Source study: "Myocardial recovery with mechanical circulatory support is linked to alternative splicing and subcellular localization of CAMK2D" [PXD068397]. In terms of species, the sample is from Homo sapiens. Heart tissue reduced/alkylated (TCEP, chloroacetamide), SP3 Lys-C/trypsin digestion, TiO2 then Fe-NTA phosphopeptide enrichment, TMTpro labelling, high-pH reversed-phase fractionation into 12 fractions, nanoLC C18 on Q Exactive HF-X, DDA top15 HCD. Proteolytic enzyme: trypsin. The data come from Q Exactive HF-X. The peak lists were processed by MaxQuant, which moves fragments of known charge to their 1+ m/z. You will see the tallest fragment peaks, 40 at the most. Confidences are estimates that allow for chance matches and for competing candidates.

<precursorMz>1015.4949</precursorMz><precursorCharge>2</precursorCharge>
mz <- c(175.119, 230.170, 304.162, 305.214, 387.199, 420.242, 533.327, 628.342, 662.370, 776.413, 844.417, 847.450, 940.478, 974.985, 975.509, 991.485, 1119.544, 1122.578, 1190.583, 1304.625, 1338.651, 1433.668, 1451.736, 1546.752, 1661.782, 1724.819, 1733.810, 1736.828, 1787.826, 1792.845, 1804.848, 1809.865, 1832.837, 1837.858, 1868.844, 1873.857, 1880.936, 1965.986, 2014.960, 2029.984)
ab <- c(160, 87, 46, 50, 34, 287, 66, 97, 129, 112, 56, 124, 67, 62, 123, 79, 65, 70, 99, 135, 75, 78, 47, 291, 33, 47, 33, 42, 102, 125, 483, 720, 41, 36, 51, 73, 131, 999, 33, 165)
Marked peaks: [(175.119, "y1"), (304.162, "y2"), (420.242, "b1"), (533.327, "b2"), (662.370, "b3"), (776.413, "b4"), (847.450, "b5"), (975.509, "b6"), (1122.578, "b7"), (1338.651, "b9"), (1451.736, "b10"), (387.199, "y3-CH4SO"), (628.342, "y5-CH4SO"), (844.417, "y7-CH4SO"), (991.485, "y8-CH4SO"), (1119.544, "y9-CH4SO"), (1190.583, "y10-CH4SO"), (1304.625, "y11-CH4SO"), (1433.668, "y12-CH4SO"), (1546.752, "y13-CH4SO"), (1837.858, "b13-H2O"), (2029.984, "precursor"), (305.214, "whole tag")]
Suggested sequence: (tmtpro)-DLENAQFSEIQM(ox)ER - 99%
Modifications: a TMTpro tag on the N-terminus and oxidation on M12; Molecular formula: C79[13C]7H137N21[15N]2O31S; Calculated mass: 2028.9747 Da; Error: +0.3 ppm; Intensity explained: 44%; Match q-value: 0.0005; Measured neutral mass: 2028.975 Da